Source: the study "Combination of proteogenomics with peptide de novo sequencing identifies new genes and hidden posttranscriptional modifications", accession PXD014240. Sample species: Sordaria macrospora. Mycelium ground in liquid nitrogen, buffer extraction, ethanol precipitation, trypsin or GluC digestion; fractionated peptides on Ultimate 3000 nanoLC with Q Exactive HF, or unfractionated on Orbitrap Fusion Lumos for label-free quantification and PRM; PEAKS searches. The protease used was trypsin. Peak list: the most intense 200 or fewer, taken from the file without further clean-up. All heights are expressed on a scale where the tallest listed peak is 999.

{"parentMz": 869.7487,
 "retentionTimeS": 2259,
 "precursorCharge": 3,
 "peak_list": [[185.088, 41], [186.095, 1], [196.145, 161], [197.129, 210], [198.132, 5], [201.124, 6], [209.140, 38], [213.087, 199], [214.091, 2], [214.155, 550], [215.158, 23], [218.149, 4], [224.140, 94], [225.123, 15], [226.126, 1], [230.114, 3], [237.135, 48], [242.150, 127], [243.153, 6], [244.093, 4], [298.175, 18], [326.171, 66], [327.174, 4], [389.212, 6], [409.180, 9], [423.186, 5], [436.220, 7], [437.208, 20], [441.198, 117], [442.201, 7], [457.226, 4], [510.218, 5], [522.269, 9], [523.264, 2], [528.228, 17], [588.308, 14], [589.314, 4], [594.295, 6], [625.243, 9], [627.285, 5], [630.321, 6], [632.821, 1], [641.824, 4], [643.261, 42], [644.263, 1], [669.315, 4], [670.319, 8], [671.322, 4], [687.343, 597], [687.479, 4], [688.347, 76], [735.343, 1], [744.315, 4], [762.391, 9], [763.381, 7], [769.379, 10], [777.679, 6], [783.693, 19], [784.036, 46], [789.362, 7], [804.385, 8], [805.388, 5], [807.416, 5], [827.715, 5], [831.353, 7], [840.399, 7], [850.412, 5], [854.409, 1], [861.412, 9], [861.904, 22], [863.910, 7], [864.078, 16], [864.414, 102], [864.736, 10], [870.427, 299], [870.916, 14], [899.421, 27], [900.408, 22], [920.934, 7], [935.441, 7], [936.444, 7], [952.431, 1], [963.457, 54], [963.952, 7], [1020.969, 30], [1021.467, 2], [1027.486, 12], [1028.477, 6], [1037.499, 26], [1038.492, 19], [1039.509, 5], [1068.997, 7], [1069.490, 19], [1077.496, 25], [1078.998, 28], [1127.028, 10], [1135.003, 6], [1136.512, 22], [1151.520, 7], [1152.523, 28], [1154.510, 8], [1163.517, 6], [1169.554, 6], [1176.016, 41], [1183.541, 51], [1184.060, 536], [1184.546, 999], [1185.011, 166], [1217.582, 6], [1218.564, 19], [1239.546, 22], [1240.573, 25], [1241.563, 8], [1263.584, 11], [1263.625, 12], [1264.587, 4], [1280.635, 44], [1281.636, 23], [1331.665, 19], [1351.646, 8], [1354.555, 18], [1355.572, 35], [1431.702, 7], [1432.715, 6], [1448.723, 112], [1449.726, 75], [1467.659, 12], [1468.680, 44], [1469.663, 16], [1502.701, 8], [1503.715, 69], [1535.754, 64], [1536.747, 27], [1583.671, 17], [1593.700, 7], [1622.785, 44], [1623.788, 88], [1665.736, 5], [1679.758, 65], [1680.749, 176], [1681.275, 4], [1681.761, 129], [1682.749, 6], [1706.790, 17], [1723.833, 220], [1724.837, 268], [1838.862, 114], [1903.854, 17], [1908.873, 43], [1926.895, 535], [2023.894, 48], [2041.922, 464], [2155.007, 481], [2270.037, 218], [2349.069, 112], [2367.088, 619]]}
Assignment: QIPDLDSDTSSPAPRQPDGPTQER (99%)
Modifications: none
Chemical formula: C107H171N33O43
Mass error: +1.3 ppm
Share of listed intensity explained: 33%
Bond coverage: 14 of 23
From protein: UBX domain-containing protein 1 (SMACR_03176, A0A8S8ZYP6)
Taxon: Sordaria macrospora
Order not fixed by the main ion series: Q1-I2, P3-D4, P12-A13, P14-R15, P17-D18, P20-R24
Assignments: 214.155 a2 | 215.158 a2 13C | 224.140 b2-H2O | 225.123 b2-NH3 | 226.126 b2-NH3 13C | 242.150 b2 | 243.153 b2 13C | 326.171 IPD internal | 327.174 IPD internal 13C | 436.220 b4-H2O | 441.198 PDLD internal | 442.201 PDLD internal 13C | 528.228 PDLDS internal | 594.295 PRQPD internal | 630.321 y5 | 643.261 PDLDSD internal | 644.263 PDLDSD internal 13C | 670.319 y6-NH3 | 671.322 y6-NH3 13C | 687.343 y6 | 688.347 y6 13C | 769.379 b7 | 789.362 y22+++ | 864.078 precursor-NH3+++ | 899.421 y8 | 952.431 b18-NH3++ | 963.457 y18++ | 963.952 y18++ 13C | 1020.969 y19++ | 1021.467 y19++ 13C | 1027.486 y9 | 1068.997 y20-NH3++ | 1077.496 y20++ | 1183.541 y22++ | 1239.546 b12-NH3 | 1280.635 y11 | 1281.636 y11 13C | 1431.702 y13-NH3 | 1432.715 y13-NH3 13C | 1448.723 y13 | 1449.726 y13 13C | 1535.754 y14 | 1536.747 y14 13C | 1622.785 y15 | 1723.833 y16 | 1724.837 y16 13C | 1838.862 y17 | 1903.854 b18-NH3 | 1908.873 y18-NH3 | 2023.894 y19-NH3 | 2349.069 y22-NH3